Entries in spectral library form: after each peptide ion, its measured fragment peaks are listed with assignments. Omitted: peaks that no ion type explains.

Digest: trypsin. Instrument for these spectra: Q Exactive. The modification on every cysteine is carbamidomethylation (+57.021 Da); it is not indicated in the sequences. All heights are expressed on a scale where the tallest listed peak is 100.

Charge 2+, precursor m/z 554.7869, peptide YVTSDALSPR
* {136.076, 100} [imm Y]
* {158.092, 6} [y(1)-NH3]
* {173.128, 7} [int(VT-CO)]
* {175.119, 27} [y(1)]
* {201.123, 9} [int(VT)]
* {235.144, 61} [a(2)]
* {255.144, 8} [y(2)-NH3]
* {263.138, 14} [b(2)]
* {272.172, 7} [y(2)]
* {304.113, 1} [int(TSD)]
* {342.176, 3} [y(3)-NH3]
* {359.203, 7} [y(3)]
* {364.187, 2} [b(3)]
* {464.248, 2} [y(9)-H2O^2]
* {472.287, 6} [y(4)]
* {543.324, 28} [y(5)]
* {658.351, 15} [y(6)]
* {745.382, 22} [y(7)]
* {828.417, 4} [y(8)-H2O]
* {846.430, 100} [y(8)]
* {927.488, 1} [y(9)-H2O]
* {945.501, 6} [y(9)]
Confidence: firm, 99%

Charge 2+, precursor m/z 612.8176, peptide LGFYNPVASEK
* {130.086, 34} [y(1)-NH3]
* {136.075, 100} [imm Y]
* {143.118, 37} [a(2)]
* {147.112, 42} [y(1)]
* {171.113, 35} [b(2)]
* {311.170, 6} [int(NPV)]
* {318.181, 11} [b(3)]
* {363.186, 12} [y(3)]
* {434.223, 18} [y(4)]
* {630.344, 55} [y(6)]
* {744.386, 32} [y(7)]
* {862.439, 4} [b(8)]
* {907.448, 38} [y(8)]
* {1111.542, 33} [y(10)]
Confidence: firm, 99%

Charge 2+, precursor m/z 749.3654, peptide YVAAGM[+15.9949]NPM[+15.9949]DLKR
* {136.075, 46} [imm Y]
* {175.119, 41} [y(1)]
* {235.143, 100} [a(2)]
* {263.138, 59} [b(2)]
* {334.175, 30} [b(3)]
* {416.295, 8} [y(3)]
* {515.259, 10} [y(9)-CH4SO^2]
* {547.260, 8} [y(9)^2]
* {547.760, 10} [y(9)^2 isotope]
* {582.778, 8} [y(10)^2]
* {586.294, 30} [y(11)-CH4SO^2]
* {618.289, 7} [y(11)^2]
* {711.411, 26} [y(6)-CH4SO]
* {717.366, 9} [prec-CH4SO^2]
* {775.409, 36} [y(6)]
* {825.454, 8} [y(7)-CH4SO]
* {889.454, 12} [y(7)]
* {1029.512, 39} [y(9)-CH4SO]
* {1093.504, 22} [y(9)]
* {1100.544, 22} [y(10)-CH4SO]
* {1171.585, 37} [y(11)-CH4SO]
* {1235.583, 14} [y(11)]
Confidence: firm, 99%

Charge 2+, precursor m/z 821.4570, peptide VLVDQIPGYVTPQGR
* {136.076, 19} [imm Y]
* {173.128, 11} [int(VT-CO)]
* {175.119, 21} [y(1)]
* {185.165, 9} [a(2)]
* {201.123, 11} [int(VT)]
* {213.159, 12} [b(2)]
* {242.150, 6} [int(QI)]
* {244.092, 9} [int(DQ)]
* {312.228, 2} [b(3)]
* {328.186, 2} [int(LVD)]
* {343.161, 11} [int(VDQ)]
* {357.176, 5} [int(DQI)]
* {456.245, 8} [int(LVDQ)]
* {538.290, 1} [b(5)-NH3]
* {555.316, 6} [b(5)]
* {558.296, 4} [y(5)]
* {668.397, 3} [b(6)]
* {877.453, 2} [y(8)]
* {957.477, 2} [y(9)-NH3]
* {974.504, 100} [y(9)]
* {1087.593, 6} [y(10)]
* {1215.646, 1} [y(11)]
* {1330.671, 4} [y(12)]
Confidence: firm, 99%